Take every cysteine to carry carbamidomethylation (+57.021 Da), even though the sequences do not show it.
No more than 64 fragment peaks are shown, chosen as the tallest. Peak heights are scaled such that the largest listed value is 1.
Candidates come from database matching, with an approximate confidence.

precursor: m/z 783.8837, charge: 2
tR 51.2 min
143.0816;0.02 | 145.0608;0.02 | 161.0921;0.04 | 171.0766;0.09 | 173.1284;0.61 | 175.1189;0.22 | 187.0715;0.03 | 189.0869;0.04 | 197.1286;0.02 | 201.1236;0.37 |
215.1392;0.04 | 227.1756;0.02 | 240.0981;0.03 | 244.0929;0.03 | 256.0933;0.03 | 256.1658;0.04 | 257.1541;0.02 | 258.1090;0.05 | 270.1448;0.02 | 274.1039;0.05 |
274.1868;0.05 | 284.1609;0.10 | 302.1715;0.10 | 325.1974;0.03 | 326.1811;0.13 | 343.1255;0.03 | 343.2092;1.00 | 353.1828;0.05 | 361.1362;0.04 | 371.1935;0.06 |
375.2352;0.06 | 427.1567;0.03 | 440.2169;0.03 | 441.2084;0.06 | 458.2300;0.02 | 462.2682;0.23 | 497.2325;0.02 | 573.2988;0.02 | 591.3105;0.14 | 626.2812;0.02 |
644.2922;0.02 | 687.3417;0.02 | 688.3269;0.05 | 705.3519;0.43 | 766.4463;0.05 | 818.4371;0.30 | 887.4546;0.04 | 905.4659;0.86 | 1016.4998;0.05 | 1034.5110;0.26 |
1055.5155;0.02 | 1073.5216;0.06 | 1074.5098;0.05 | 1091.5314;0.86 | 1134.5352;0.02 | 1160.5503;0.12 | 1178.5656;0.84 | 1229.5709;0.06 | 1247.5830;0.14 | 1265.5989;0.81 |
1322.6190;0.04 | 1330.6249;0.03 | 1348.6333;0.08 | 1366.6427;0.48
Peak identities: 175.1189 y1 | 274.1868 y2 | 375.2352 y3 | 462.2682 y4 | 591.3105 y5 | 705.3519 y6 | 818.4371 y7 | 905.4659 y8 | 1034.5110 y9 | 1091.5314 y10 | 1178.5656 y11 | 1265.5989 y12 | 1366.6427 y13 | 201.1236 b2 | 302.1715 b3 | 573.2988 y5-H2O | 687.3417 y6-H2O | 688.3269 y6-NH3 | 887.4546 y8-H2O | 1016.4998 y9-H2O | 1073.5216 y10-H2O | 1074.5098 y10-NH3 | 1160.5503 y11-H2O | 1247.5830 y12-H2O | 1348.6333 y13-H2O | 284.1609 b3-H2O | 371.1935 b4-H2O | 644.2922 b7-H2O | 173.1284 a2 | 145.0608 SG internal | 161.0921 TS-CO internal | 171.0766 TS-H2O internal | 187.0715 GE internal | 189.0869 TS internal | 197.1286 LT-H2O internal | 215.1392 LT internal | 244.0929 NE internal | 256.0933 SGE-H2O internal | 274.1039 SGE internal | 361.1362 SSGE internal
Possible peptides:
1) SLTSSGESLNESTVR: near certain
Error: -0.3 ppm
Intensity explained: 81%
Backbone bonds with an ion: 13 of 14
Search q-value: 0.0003
Source protein: 2-oxoglutarate dehydrogenase, mitochondrial (g.20848, A0A1B6EUW2)
Position in protein: 102-116
Neutral mass: 1565.753 Da

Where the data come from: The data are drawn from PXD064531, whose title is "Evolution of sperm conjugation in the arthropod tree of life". The sample: organism: Cuerna striata; material: spermatostyles (pooled from several males); extract: SDS-PAGE gel slice, in-gel tryptic digest; fraction: gel slice 2. Digestion enzyme: trypsin. Instrument: Orbitrap Fusion Lumos.